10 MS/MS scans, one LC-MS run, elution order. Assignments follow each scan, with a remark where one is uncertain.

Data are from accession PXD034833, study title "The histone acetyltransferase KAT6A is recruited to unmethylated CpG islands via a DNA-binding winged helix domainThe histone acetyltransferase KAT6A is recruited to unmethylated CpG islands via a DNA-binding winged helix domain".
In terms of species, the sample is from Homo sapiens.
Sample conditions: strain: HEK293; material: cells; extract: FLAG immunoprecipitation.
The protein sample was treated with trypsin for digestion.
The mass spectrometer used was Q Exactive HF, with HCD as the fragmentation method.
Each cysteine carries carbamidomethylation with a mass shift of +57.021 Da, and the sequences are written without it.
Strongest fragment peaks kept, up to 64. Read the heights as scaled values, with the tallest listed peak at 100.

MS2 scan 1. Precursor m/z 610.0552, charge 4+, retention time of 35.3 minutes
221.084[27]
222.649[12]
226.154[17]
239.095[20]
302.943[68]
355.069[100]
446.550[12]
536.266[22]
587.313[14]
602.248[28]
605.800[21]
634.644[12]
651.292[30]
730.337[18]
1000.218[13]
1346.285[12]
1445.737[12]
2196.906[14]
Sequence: SENRDKKEKPKPDAYDMMVR
Est. probability: 60%
Precursor neutral mass: 2436.192 Da
Assigned peaks: 651.292 y5, 602.248 b5, 536.266 y4, 605.800 precursor-NH3 4+, 730.337 b6, 634.644 b16 3+

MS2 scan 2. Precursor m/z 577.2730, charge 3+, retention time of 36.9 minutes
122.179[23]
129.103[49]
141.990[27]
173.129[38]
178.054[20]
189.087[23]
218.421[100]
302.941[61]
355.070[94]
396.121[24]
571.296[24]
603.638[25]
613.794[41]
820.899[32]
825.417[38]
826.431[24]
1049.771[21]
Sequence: KKDEADMSNYNSSIK
Est. probability: 60%
Precursor neutral mass: 1728.797 Da
Assigned peaks: 129.103 b2 2+, 825.417 y7

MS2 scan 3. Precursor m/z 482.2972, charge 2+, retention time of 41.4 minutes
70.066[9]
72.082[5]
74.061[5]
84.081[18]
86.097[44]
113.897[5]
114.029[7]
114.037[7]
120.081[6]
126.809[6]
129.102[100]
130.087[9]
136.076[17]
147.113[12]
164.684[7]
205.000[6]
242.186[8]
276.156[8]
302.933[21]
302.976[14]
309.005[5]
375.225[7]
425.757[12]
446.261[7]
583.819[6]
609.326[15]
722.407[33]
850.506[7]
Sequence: IKLYAVEK
Est. probability: 99%
Bond coverage: 7 of 7
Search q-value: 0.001
Precursor neutral mass: 962.580 Da
Assigned peaks: 129.102 y1-H2O, 86.097 imm(L/I), 722.407 y6, 84.081 imm(K-NH3), 136.076 imm(Y), 609.326 y5, 425.757 y7 2+, 147.113 y1, 130.087 y1-NH3, 242.186 b2, 276.156 y2, 375.225 y3, 850.506 y7, 446.261 y4, 72.082 imm(V)

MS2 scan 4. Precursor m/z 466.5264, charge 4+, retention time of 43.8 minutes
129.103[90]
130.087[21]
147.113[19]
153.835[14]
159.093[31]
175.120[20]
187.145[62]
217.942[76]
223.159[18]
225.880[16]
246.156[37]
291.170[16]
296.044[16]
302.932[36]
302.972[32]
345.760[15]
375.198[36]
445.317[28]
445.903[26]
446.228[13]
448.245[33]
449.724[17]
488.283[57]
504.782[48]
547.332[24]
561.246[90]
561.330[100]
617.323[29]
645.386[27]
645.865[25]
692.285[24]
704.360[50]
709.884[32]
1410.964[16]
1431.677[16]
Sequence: RPLQEDRLLPAEVKAK
Est. probability: 90%
Bond coverage: 6 of 15
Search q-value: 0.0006
Precursor neutral mass: 1862.076 Da
Assigned peaks: 561.330 b9 2+, 129.103 y1-H2O, 504.782 b8 2+, 448.245 b7 2+, 709.884 b12 2+, 445.317 y4, 645.386 y6, 130.087 y1-NH3, 175.120 b3-H2O 2+, 147.113 y1, 223.159 y4 2+

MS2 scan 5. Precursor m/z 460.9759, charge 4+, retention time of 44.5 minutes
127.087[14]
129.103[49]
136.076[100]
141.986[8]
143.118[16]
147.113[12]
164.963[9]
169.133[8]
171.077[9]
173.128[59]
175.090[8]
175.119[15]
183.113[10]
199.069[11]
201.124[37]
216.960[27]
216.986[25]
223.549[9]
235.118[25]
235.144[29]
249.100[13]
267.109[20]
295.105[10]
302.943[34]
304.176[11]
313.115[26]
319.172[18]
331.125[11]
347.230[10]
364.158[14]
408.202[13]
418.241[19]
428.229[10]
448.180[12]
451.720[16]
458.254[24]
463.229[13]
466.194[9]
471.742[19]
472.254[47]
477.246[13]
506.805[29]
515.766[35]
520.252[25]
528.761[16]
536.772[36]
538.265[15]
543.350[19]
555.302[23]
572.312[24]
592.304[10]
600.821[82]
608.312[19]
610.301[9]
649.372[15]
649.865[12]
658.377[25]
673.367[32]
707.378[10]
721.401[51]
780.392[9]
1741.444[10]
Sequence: ESNYFGLSPEERREK
Est. probability: 90%
Bond coverage: 6 of 14
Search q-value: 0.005
Precursor neutral mass: 1839.874 Da
Assigned peaks: 136.076 imm(Y), 600.821 y10 2+, 129.103 y1-H2O, 472.254 y7 2+, 515.766 y8 2+, 313.115 b3-H2O, 572.312 y9 2+, 147.113 y1, 331.125 b3, 199.069 b2-H2O, 592.304 y10-NH3 2+
Likely also present: IPHEPVINSSNVHVGSR, 4+, precursor 461.25. Ions: 175.119 y1, 319.172 y3, 418.241 y4, 477.246 b4, 555.302 y5, 673.367 b6

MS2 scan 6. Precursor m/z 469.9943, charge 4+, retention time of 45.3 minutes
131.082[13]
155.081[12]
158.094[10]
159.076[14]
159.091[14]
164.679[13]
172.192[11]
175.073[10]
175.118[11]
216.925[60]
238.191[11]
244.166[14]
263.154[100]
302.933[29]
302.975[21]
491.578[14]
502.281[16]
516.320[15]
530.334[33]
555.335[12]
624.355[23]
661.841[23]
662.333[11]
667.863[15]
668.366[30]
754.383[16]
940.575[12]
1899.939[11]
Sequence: QAAVGQGDFHLLDHRGR
Est. probability: 90%
Bond coverage: 5 of 16
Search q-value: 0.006
Precursor neutral mass: 1875.948 Da
Assigned peaks: 263.154 y4 2+, 661.841 y11 2+, 502.281 y8 2+, 754.383 y13 2+, 175.118 y1, 158.094 y1-NH3

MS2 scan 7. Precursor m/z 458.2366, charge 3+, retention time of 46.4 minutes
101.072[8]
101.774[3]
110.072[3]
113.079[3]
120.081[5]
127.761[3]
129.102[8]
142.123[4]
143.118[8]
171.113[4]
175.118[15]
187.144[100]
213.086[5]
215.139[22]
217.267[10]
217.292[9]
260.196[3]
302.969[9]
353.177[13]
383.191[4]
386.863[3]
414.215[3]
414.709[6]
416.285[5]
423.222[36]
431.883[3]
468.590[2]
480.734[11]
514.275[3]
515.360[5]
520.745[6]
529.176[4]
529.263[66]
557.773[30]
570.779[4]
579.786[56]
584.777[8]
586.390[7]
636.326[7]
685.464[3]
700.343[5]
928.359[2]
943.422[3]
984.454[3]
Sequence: TLTPDQWARER
Est. probability: 99%
Bond coverage: 6 of 10
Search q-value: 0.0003
Precursor neutral mass: 1371.688 Da
Assigned peaks: 187.144 a2, 529.263 y8 2+, 579.786 y9 2+, 423.222 y6 2+, 215.139 b2, 175.118 y1, 353.177 y8 3+, 480.734 y7 2+, 101.072 imm(Q), 636.326 y10 2+, 414.709 y6-NH3 2+, 520.745 y8-NH3 2+, 700.343 y5-NH3, 213.086 internal PD, 570.779 y9-H2O 2+, 414.215 y6-H2O 2+, 514.275 y4-NH3

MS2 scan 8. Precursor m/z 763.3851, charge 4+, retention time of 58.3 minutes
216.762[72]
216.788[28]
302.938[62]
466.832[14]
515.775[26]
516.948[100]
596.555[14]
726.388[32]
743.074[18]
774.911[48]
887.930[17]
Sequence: MKETIQGTGSWGPEPPGPGIPPAYSSPRR
Est. probability: 60%
Precursor neutral mass: 3049.511 Da
Assigned peaks: 516.948 y15 3+, 774.911 y15 2+, 726.388 y14 2+, 515.775 y9 2+

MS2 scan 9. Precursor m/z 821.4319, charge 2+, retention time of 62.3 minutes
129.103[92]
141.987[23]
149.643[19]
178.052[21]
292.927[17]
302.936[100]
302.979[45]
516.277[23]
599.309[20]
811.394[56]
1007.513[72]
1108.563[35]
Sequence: YEKLTPVPDSFFAK
Est. probability: 90%
Bond coverage: 4 of 13
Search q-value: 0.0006
Precursor neutral mass: 1640.849 Da
Assigned peaks: 129.103 y1-H2O, 1007.513 y9, 811.394 y7, 1108.563 y10, 516.277 b4-H2O, 599.309 y5

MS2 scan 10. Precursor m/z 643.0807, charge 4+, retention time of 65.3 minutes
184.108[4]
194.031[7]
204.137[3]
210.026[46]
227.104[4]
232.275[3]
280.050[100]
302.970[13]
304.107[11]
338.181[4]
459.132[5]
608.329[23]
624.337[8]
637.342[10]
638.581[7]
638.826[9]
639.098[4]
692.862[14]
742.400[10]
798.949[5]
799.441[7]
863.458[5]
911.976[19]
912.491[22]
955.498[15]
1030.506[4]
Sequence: QMETGLSPEIVHFNLYPQPGRR
Est. probability: 90%
Bond coverage: 7 of 21
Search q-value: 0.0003
Precursor neutral mass: 2568.294 Da
Assigned peaks: 608.329 y15 3+, 911.976 y15 2+, 955.498 y16 2+, 692.862 y11 2+, 637.342 y16 3+, 742.400 y12 2+, 638.826 precursor-NH3 4+, 624.337 y10 2+, 638.581 precursor-H2O 4+, 863.458 y14 2+, 798.949 y13 2+